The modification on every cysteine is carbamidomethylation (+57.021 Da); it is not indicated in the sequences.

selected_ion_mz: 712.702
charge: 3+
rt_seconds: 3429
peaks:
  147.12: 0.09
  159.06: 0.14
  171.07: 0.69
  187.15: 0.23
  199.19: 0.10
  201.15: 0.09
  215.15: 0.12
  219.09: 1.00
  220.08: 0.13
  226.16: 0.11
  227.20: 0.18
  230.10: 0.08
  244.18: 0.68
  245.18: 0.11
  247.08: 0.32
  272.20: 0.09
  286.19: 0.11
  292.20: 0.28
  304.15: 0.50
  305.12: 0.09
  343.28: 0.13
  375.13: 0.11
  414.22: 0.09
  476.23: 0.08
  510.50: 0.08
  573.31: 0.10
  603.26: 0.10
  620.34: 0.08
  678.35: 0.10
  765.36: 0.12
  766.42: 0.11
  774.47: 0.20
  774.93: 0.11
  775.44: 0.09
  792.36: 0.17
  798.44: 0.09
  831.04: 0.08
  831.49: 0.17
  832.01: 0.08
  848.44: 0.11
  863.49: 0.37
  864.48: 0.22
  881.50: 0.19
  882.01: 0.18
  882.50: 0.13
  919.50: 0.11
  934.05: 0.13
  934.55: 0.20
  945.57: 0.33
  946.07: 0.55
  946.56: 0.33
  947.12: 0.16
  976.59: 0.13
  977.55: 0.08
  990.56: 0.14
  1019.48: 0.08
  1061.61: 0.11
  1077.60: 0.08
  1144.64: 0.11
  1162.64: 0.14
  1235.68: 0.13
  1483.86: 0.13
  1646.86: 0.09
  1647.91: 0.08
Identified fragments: {"219.09": "a2", "226.16": "y2-H2O", "227.20": "y2-NH3", "244.18": "y2", "247.08": "b2", "286.19": "b3-H2O", "304.15": "b3", "375.13": "b4", "476.23": "b5", "620.34": "b13-H2O++", "774.47": "y14++", "831.04": "y15++", "881.50": "y16++", "945.57": "y18++", "946.56": "b18++", "990.56": "y8-H2O", "1235.68": "y10"}
Best hit: DMGATIAAGIVKEITEEYKP 0.90
Modifications: none
Monoisotopic mass: 2135.0820 Da
Source protein: Elongation factor 1-alpha (tuf, A9A3J8)
Species: Nitrosopumilus maritimus
Residues whose order the peaks leave open: D1-M2, A7-I10, V11-Y18, K19-P20

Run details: Species of origin: Nitrosopumilus maritimus SCM1. Recorded for this sample: strain: SCM1; material: whole cells; medium: trace metal clean medium with 1 mM ammonia. The peptides come from proteins digested with trypsin. Data acquired on Orbitrap Fusion. Fragments were measured at unit resolution, so match them within 0.5 m/z.